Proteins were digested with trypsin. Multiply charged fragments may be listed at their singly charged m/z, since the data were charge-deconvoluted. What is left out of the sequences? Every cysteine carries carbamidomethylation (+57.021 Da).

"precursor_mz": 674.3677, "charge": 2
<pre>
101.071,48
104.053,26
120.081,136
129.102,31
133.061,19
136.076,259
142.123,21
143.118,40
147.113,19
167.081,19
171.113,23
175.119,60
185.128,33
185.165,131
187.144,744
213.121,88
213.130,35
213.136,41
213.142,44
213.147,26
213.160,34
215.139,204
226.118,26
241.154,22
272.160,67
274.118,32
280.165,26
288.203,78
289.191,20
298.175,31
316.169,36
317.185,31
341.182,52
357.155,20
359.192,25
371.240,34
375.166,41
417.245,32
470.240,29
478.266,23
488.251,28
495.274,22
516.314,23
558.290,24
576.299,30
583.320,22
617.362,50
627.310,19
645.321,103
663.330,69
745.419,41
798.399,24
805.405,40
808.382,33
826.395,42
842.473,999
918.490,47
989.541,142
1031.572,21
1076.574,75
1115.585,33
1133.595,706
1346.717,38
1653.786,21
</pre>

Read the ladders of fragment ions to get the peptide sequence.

The precursor ion (m/z 674.3677, charge 2+) has a neutral mass of 1346.721 Da.

y ions in order from the C-terminus, measured from water plus a proton (19.018):
y1 175.119: +156.101 = R
y2 288.203: +113.084 = L/I
y3 417.245: +129.042 = E
y4 516.314: +99.069 = V
y5 617.362: +101.048 = T
y6 745.419: +128.057 = Q
y7 842.473: +97.054 = P
y8 989.541: +147.068 = F
y9 1076.574: +87.033 = S
y10 1133.595: +57.021 = G
Last y -> MH+ (whole peptide): 214.13 = possibly L/I + T (order not shown)

For the b series, read from the N-terminus and start from a proton (1.007):
b2 215.139: +214.132 = possibly L/I + T (order not shown)
b3 272.160: +57.021 = G
b4 359.192: +87.032 = S

That gives <214.132>GSFPQTVELR; these steps do not settle the rest. Each L may be isoleucine.

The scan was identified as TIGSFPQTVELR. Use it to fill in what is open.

The gap of 214.132 is TI, calculated 214.132.
Whole peptide: calculated 1346.719 Da, measured 1346.721.

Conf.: 99%
Peaks accounted for: 101.071 Q immonium, 120.081 F immonium, 143.118 int(IG-CO), 171.113 int(IG), 175.119 y1, 187.144 a2, 215.139 b2, 226.118 int(PQ), 272.160 b3, 288.203 y2, 341.182 b4-H2O, 359.192 b4, 417.245 y3, 488.251 b5-H2O, 495.274 y8 2+, 516.314 y4, 558.290 y10-H2O 2+, 617.362 y5, 745.419 y6, 842.473 y7, 989.541 y8, 1076.574 y9, 1115.585 y10-H2O, 1133.595 y10